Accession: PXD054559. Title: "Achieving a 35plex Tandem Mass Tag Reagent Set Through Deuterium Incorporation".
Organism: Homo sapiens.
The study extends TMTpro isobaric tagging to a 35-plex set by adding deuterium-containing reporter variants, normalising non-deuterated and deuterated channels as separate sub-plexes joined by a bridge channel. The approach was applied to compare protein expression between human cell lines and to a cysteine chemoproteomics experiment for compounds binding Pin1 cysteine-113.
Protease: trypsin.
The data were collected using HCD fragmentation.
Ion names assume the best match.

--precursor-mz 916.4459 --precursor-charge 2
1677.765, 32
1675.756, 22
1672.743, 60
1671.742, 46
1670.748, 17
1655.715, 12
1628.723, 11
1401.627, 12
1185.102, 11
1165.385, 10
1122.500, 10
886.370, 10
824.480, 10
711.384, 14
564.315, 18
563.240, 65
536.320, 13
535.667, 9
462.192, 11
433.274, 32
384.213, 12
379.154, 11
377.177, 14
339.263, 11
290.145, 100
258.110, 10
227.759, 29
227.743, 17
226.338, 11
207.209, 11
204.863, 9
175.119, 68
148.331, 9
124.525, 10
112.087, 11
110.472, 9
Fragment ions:
  175.119 y1 +R
  290.145 y2 +D
  462.192 y4 +GD
  563.240 y5 +T
  433.274 b1 +[+304.2071]-Q
  564.315 b2 +M
  711.384 b3 +F
  824.480 b4 +L
  536.320 a2
  112.087 imm(R-NH3)
Likeliest peptide: [+304.2071]-QMFLTQTDTGDDR
Estimated confidence: confident
Also possible: none
PTMs: a TMTpro tag on the N-terminus | Elemental formula: C70[13C]7H123N19[15N]2O28S | Cleavages seen: 8 of 12 | Source protein: DNA-dependent protein kinase catalytic subunit (PRKDC, P78527) | Protein positions: 394-406 | Precursor neutral mass: 1830.877 Da | Residues the ladder does not order: T5-D8, G10-D11